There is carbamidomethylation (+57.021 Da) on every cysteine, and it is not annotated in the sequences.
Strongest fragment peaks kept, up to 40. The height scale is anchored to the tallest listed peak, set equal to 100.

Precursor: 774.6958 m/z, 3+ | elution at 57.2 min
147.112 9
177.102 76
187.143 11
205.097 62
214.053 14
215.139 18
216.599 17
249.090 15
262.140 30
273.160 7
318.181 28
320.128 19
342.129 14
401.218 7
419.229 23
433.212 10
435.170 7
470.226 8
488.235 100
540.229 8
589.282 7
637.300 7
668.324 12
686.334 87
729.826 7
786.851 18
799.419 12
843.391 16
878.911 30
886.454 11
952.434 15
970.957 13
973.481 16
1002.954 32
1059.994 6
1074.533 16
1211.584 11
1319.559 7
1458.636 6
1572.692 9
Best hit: GFITM[+15.9949]ALNSCHTSSLPTPEDK
Confidence: near certain, 99%
PTMs: oxidation on M5
Precursor error: -0.5 ppm
Bonds covered: 17 of 20
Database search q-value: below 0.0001
Residues the ladder does not order: G1-F2, S9-C10, P18-E19
Peaks accounted for:
147.112 y1
262.140 y2
488.235 y4
589.282 y5
686.334 y6
799.419 y7
886.454 y8
973.481 y9
1074.533 y10
1211.584 y11
729.826 y13++
1572.692 y14
786.851 y14++
843.391 y15++
878.911 y16++
952.434 y17++
1002.954 y18++
205.097 b2
318.181 b3
419.229 b4
637.300 b6
470.226 y4-H2O
668.324 y6-H2O
970.957 y18-CH4SO++
401.218 b4-H2O
177.102 a2
187.143 IT-CO internal
215.139 IT internal
249.090 TM[+15.9949] internal
320.128 TM[+15.9949]A internal
342.129 PED internal
433.212 ITM[+15.9949]A internal
540.229 PTPED internal

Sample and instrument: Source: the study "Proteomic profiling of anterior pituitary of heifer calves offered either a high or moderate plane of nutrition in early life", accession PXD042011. Organism(s): Bos taurus. Conditions of this sample: material: anterior pituitary; time: 21 weeks of age. Peptides were produced with trypsin as the protease. Tandem mass spectra were obtained on Q Exactive HF by means of HCD fragmentation.